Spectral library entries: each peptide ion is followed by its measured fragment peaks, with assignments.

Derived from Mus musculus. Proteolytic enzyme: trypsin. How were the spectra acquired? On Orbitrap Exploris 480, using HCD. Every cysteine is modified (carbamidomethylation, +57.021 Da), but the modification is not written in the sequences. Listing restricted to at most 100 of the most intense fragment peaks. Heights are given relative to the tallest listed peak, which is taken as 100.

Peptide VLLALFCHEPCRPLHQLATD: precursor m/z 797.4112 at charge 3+
110.071 → 10 <imm H>
120.080 → 7 <imm F>
136.076 → 12
173.091 → 10 <AT internal>
173.127 → 7
175.118 → 8
185.127 → 9 <LA internal>
185.165 → 95 <a2>
201.123 → 8
213.160 → 100 <b2>
214.159 → 11
217.082 → 7 <y2-H2O>
217.136 → 6
235.093 → 26 <y2>
284.195 → 8
288.117 → 8 <y3-H2O>
298.212 → 12 <LLA internal>
316.148 → 9
326.244 → 30 <b3>
369.283 → 7
397.281 → 27 <b4>
448.226 → 10
587.288 → 12
587.951 → 7
648.665 → 7
648.994 → 10
658.009 → 21
658.665 → 9
662.366 → 13
686.351 → 10
688.309 → 15
695.693 → 11
715.330 → 6
719.378 → 11
720.372 → 8
720.687 → 8
726.691 → 14 <y18^3+>
732.331 → 7
758.326 → 11
764.387 → 11 <y19^3+>
775.428 → 7
787.372 → 10 <y13^2+>
788.375 → 22
791.719 → 10 <precursor-NH3^3+>
816.390 → 8
823.893 → 21
844.899 → 7
867.400 → 17 <y14^2+>
871.407 → 10
876.501 → 14
877.470 → 7
880.433 → 31
915.950 → 11
922.477 → 28 <b15^2+>
922.977 → 36 <b15^2+ iso1>
923.951 → 7
931.920 → 7 <y15-H2O^2+>
932.436 → 8
936.971 → 14
937.477 → 18
937.959 → 8
938.448 → 9
940.935 → 37 <y15^2+>
972.497 → 20
977.545 → 20
978.518 → 10
986.508 → 23 <b16^2+>
997.476 → 37 <y16^2+>
1014.495 → 6
1015.478 → 8
1023.487 → 7
1023.981 → 11 <y17-H2O^2+>
1024.477 → 16 <y17-NH3^2+>
1027.525 → 11
1028.541 → 22
1029.540 → 24
1030.520 → 10
1033.001 → 46 <y17^2+>
1033.493 → 65
1043.031 → 9 <b17^2+>
1043.555 → 12
1044.022 → 8
1078.544 → 7
1079.074 → 15
1079.550 → 10
1080.515 → 9 <y18-H2O^2+>
1081.028 → 15 <y18-NH3^2+>
1089.543 → 74 <y18^2+>
1106.590 → 15
1107.563 → 9
1130.561 → 7
1146.059 → 7 <y19^2+>
1146.581 → 11
1147.064 → 11
1207.622 → 20
1208.610 → 11
1307.649 → 27 <y11>
1309.641 → 7
1348.630 → 7
1393.677 → 10
ID confidence: 99%

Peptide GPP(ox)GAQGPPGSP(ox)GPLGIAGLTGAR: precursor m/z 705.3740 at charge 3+
110.071 → 6
120.081 → 7
127.087 → 12 <a2>
129.102 → 12
130.065 → 6
143.118 → 10 <LG-CO internal>
147.113 → 9
155.082 → 12 <b2>
159.092 → 12
171.077 → 8 <P(ox)G internal>
171.112 → 11 <LG internal>
175.120 → 10 <y1>
183.150 → 13 <PL-CO internal>
199.108 → 8
204.135 → 8
211.145 → 5 <PL internal>
216.098 → 8
227.103 → 19
268.129 → 9 <b3>
268.166 → 6 <GPL internal>
284.125 → 10
285.157 → 23
303.178 → 11 <y3>
331.126 → 8
339.165 → 6 <PP(ox)GA internal>
342.128 → 5
353.215 → 11
360.141 → 61
381.214 → 5 <P(ox)GPL internal>
383.194 → 13
396.189 → 15 <b5>
404.228 → 14 <y4>
438.234 → 9 <P(ox)GPLG internal>
496.277 → 6
499.768 → 33
500.269 → 41
507.222 → 5 <b6-NH3>
513.310 → 21 <y11^2+>
514.293 → 7
517.310 → 11 <y5>
524.245 → 24 <b6>
545.254 → 6
574.332 → 82 <y6>
576.313 → 5
581.269 → 17 <b7>
598.344 → 32 <y13^2+>
622.337 → 5
645.369 → 100 <y7>
647.348 → 11
650.317 → 6
678.322 → 5 <b8>
678.833 → 8
679.324 → 14
687.382 → 6
688.368 → 6
697.395 → 8
719.387 → 11
746.407 → 9
748.407 → 5
758.458 → 26 <y8>
767.424 → 14 <y17^2+>
776.392 → 19
786.445 → 5
792.429 → 5
793.434 → 7
796.434 → 6
815.477 → 82 <y9>
832.395 → 10 <b10>
833.412 → 11
863.472 → 18
864.476 → 19
892.489 → 10
893.494 → 11
901.419 → 24 <b11-H2O>
916.513 → 19
919.428 → 38 <b11>
921.449 → 6
928.560 → 15 <y10>
980.515 → 6 <y22^2+>
998.525 → 22
999.532 → 24
1021.563 → 6
1022.569 → 8
1025.609 → 10 <y11>
1027.559 → 35
1029.598 → 15
1032.536 → 7
1033.525 → 5
1049.565 → 12
1050.553 → 19
1071.471 → 7
1079.566 → 5
1082.644 → 8 <y12>
1089.497 → 33 <b13>
1150.578 → 5
1194.591 → 11
1195.657 → 14
1196.683 → 8
1339.646 → 5
1356.661 → 19 <b16>
ID confidence: 85%

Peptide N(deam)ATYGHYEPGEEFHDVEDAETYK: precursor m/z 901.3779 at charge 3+
110.071 → 25 <imm H>
120.081 → 15 <imm F>
127.039 → 15
129.102 → 13 <y1-H2O>
130.086 → 9 <y1-NH3>
136.076 → 24 <imm Y>
143.118 → 18
145.050 → 14
147.113 → 16 <y1>
155.081 → 13 <PG internal>
175.119 → 9
187.071 → 8 <b2>
270.109 → 9 <b3-H2O>
288.119 → 13 <b3>
310.176 → 14 <y2>
358.152 → 6 <YGH internal>
399.706 → 19
411.223 → 13 <y3>
487.192 → 5 <GHYE internal>
508.779 → 6
535.290 → 13
546.780 → 7
558.273 → 36
603.767 → 27 <y10^2+>
611.305 → 17 <y5>
617.269 → 11 <a6>
645.261 → 18 <b6>
677.298 → 14 <y11^2+>
679.380 → 10
685.008 → 21
691.357 → 9
705.360 → 9
726.329 → 9 <y6>
732.312 → 17
736.367 → 100
744.702 → 6
750.368 → 6
751.314 → 10
764.862 → 9
778.383 → 11
778.707 → 8
790.389 → 15
793.066 → 17
798.404 → 33
805.678 → 8 <y20^3+>
806.009 → 18 <y20^3+ iso1>
808.326 → 15 <b7>
817.329 → 11 <b14^2+>
817.842 → 9
839.358 → 13 <y21^3+>
844.411 → 13
844.735 → 18
855.369 → 12 <y7>
863.043 → 9
874.845 → 19 <b15^2+>
883.384 → 44 <y15^2+>
895.377 → 21 <precursor-H2O^3+>
924.394 → 10 <b16^2+>
937.370 → 32 <b8>
938.356 → 14
938.900 → 11 <y16-H2O^2+>
939.392 → 14 <y16-NH3^2+>
947.902 → 9 <y16^2+>
954.446 → 16 <y8>
978.490 → 7
988.893 → 6 <b17^2+>
989.410 → 9
1027.018 → 13
1029.437 → 21 <y17^2+>
1046.424 → 13 <b18^2+>
1046.912 → 14
1055.528 → 7
1056.017 → 8
1069.472 → 36 <y9>
1081.939 → 9 <b19^2+>
1082.422 → 8
1092.551 → 19
1097.985 → 8 <y18^2+>
1098.464 → 15
1104.057 → 46
1115.542 → 21
1117.538 → 6
1122.525 → 8
1126.483 → 16 <y19^2+>
1146.462 → 10 <b20^2+>
1185.572 → 6
1187.982 → 10 <b21-H2O^2+>
1188.498 → 12 <y10-H2O>
1189.091 → 61
1196.989 → 6 <b21^2+>
1197.474 → 11
1206.538 → 15 <y10>
1207.525 → 10
1208.506 → 11
1220.489 → 8 <b11>
1262.659 → 8
1349.531 → 16 <b12>
1353.595 → 6 <y11>
1496.608 → 15 <b13>
1497.596 → 15
ID confidence: 98%

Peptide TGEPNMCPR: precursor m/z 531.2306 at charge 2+
110.071 → 4
115.086 → 2
120.080 → 3
129.102 → 33
130.050 → 3
130.086 → 6
131.082 → 10 <a2>
132.077 → 3
133.061 → 2
141.066 → 2 <b2-H2O>
147.113 → 15
159.077 → 39 <b2>
175.119 → 12 <y1>
183.113 → 11
185.092 → 2
187.071 → 9 <GE internal>
200.139 → 7
201.124 → 4
211.109 → 2
212.103 → 8 <PN internal>
226.082 → 3
229.119 → 2
243.108 → 2
244.091 → 3
255.146 → 2 <y2-NH3>
260.124 → 4 <a3>
260.197 → 2
262.139 → 5
270.109 → 3 <b3-H2O>
272.070 → 3
272.172 → 14 <y2>
286.151 → 4
288.119 → 14 <b3>
288.204 → 4
323.136 → 4
326.134 → 2
343.148 → 3
357.172 → 2
377.166 → 6
378.177 → 3
379.159 → 8 <y6-NH3^2+>
387.673 → 61 <y6^2+>
409.182 → 2
416.262 → 15
432.204 → 12 <y3>
454.187 → 3
454.273 → 3
478.216 → 7
479.226 → 2
487.749 → 2
503.174 → 2 <PNMC internal>
513.279 → 5
514.263 → 9
516.781 → 3
521.268 → 2
522.256 → 15
522.765 → 9
563.243 → 13 <y4>
567.278 → 2
591.300 → 5
618.371 → 2
619.383 → 2
658.319 → 3
660.264 → 2 <y5-NH3>
671.407 → 3
677.286 → 20 <y5>
682.326 → 4
688.254 → 2
688.417 → 2
689.424 → 4
690.418 → 3
702.341 → 2
705.330 → 3
719.361 → 2
728.408 → 2
747.391 → 3
749.379 → 2
757.311 → 4 <y6-NH3>
759.349 → 2
770.479 → 3
774.339 → 100 <y6>
782.364 → 2
786.372 → 2
787.367 → 3
817.499 → 4
818.489 → 4
833.410 → 2
834.384 → 7
877.430 → 2
885.372 → 2 <y7-H2O>
897.406 → 2
903.383 → 5 <y7>
907.543 → 2
915.451 → 2
933.471 → 8
934.462 → 3
943.435 → 2
944.437 → 3
956.525 → 2
960.406 → 4 <y8>
ID confidence: 99%